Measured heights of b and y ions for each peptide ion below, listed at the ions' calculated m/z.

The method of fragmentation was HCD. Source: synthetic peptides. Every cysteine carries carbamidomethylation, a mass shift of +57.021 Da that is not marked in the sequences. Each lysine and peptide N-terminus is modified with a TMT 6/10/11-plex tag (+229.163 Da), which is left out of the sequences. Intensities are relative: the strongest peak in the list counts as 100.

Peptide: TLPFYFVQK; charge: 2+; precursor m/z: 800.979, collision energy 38
1270.740:5 = y_8
1225.682:3 = b_8
1157.656:33 = y_7
1097.623:5 = b_7
1060.603:5 = y_6
998.555:10 = b_6
913.534:12 = y_5
851.486:12 = b_5
750.471:18 = y_4
688.423:12 = b_4
603.403:22 = y_3
579.331:1 = y_7++
541.355:3 = b_3
504.334:37 = y_2
444.302:73 = b_2
376.276:35 = y_1
331.218:100 = b_1

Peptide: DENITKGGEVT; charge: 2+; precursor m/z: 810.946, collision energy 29
1276.695:4 = y_10
1147.652:4 = y_9
1033.609:2 = y_8
920.525:7 = y_7
819.477:7 = y_6
751.417:75 = b_10++
701.883:100 = b_9++
701.367:15 = b_4
637.361:11 = b_8++
608.851:10 = b_7++
588.283:10 = b_3
580.340:25 = b_6++
474.240:13 = b_2
345.197:21 = b_1

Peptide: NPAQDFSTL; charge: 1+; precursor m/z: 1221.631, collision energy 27
1090.537:33 = b_8
989.489:45 = b_7
902.457:51 = b_6
878.425:61 = y_8
781.373:1 = y_7
755.389:100 = b_5
710.336:2 = y_6
640.362:45 = b_4
512.303:32 = b_3
441.266:8 = b_2
344.213:86 = b_1

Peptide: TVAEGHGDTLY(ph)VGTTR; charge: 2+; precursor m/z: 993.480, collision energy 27
1655.742:14 = y_15
1556.674:19 = y_14
1552.725:11 = b_12
1356.594:53 = y_12
1210.627:14 = b_10
1162.514:36 = y_10
996.495:79 = b_8
990.466:100 = y_8
881.468:13 = b_7
824.446:39 = b_6
776.334:21 = y_6
687.387:33 = b_5
630.366:81 = b_4
533.304:19 = y_5
501.323:34 = b_3
434.236:25 = y_4
430.286:43 = b_2
377.214:7 = y_3
331.218:27 = b_1
276.167:10 = y_2
175.119:27 = y_1

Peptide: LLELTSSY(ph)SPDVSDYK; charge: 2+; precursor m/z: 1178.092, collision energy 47
1052.546:3 = y_7
973.577:2 = b_7
886.545:3 = b_6
840.466:4 = y_5
799.513:8 = b_5
741.398:7 = y_4
698.465:18 = b_4
654.366:5 = y_3
585.381:77 = b_3
539.339:36 = y_2
456.338:53 = b_2
376.276:30 = y_1
343.254:100 = b_1

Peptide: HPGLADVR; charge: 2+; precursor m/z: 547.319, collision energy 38
820.451:27 = b_6
727.410:28 = y_7
705.424:2 = b_5
634.387:3 = b_4
630.357:2 = y_6
521.303:2 = b_3
410.729:6 = b_6++
389.214:1 = y_3
367.229:43 = b_1
317.697:2 = b_4++
274.187:100 = y_2
175.119:13 = y_1

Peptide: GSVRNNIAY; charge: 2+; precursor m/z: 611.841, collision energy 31
1041.600:5 = b_8
970.563:6 = b_7
936.490:9 = y_8
857.479:7 = b_6
849.458:5 = y_7
629.393:6 = b_4
521.304:100 = b_8++
485.785:47 = b_7++
473.292:27 = b_3
468.749:3 = y_8++
429.243:49 = b_6++
425.233:4 = y_7++
374.224:5 = b_2
372.222:15 = b_5++
315.200:19 = b_4++
287.192:4 = b_1
253.118:18 = y_2
182.081:21 = y_1

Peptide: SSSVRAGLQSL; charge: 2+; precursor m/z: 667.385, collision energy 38
1115.637:7 = b_9
1017.569:42 = y_10
987.578:14 = b_8
930.537:17 = y_9
874.494:5 = b_7
843.505:12 = y_8
746.436:5 = b_5
744.436:10 = y_7
601.838:83 = b_10++
590.335:46 = b_4
588.335:44 = y_6
558.322:100 = b_9++
509.288:10 = y_10++
494.293:34 = b_8++
491.266:37 = b_3
437.751:17 = b_7++
409.240:8 = b_6++
404.234:20 = b_2
373.722:44 = b_5++
347.193:19 = y_3
317.202:41 = b_1
219.134:42 = y_2
132.102:34 = y_1

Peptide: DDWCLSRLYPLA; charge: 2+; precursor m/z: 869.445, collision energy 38
1393.693:25 = y_11
1278.666:55 = y_10
1092.587:14 = y_9
1006.450:10 = b_6
932.556:8 = y_8
919.418:24 = b_5
806.334:46 = b_4
768.379:10 = b_10++
719.853:20 = b_9++
646.303:17 = b_3
638.321:13 = b_8++
581.779:61 = b_7++
463.255:8 = y_4
460.224:100 = b_2
345.197:57 = b_1
300.192:31 = y_3
203.139:12 = y_2

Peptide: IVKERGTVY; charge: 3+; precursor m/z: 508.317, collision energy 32
671.435:35 = b_8++
621.900:31 = b_7++
595.320:46 = y_5
590.848:88 = y_8++
571.377:8 = b_6++
542.866:15 = b_5++
464.815:96 = b_4++
442.323:12 = b_2
400.294:27 = b_3++
343.254:38 = b_1
281.150:23 = y_2
182.081:100 = y_1

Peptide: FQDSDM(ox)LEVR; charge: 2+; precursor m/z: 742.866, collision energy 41
969.419:6 = b_6
865.408:1 = y_7
822.383:95 = b_5
707.356:11 = b_4
663.349:4 = y_5
620.324:61 = b_3
516.314:14 = y_4
505.297:24 = b_2
403.230:5 = y_3
377.239:35 = b_1
274.187:100 = y_2
175.119:84 = y_1

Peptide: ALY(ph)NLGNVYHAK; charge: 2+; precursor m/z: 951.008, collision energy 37
1454.703:13 = b_10
1317.644:22 = b_9
1244.695:10 = y_9
1154.581:24 = b_8
1130.652:13 = y_8
1055.512:48 = b_7
1017.568:31 = y_7
960.546:12 = y_6
941.469:12 = b_6
884.448:29 = b_5
846.503:23 = y_5
771.364:46 = b_4
747.435:56 = y_4
657.321:27 = b_3
584.372:79 = y_3
447.313:100 = y_2
414.291:40 = b_2
376.276:99 = y_1
301.207:87 = b_1

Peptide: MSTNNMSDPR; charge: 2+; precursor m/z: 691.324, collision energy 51
777.376:5 = b_5
663.333:9 = b_4
549.290:6 = b_3
448.243:11 = b_2
361.211:15 = b_1
272.172:100 = y_2
175.119:100 = y_1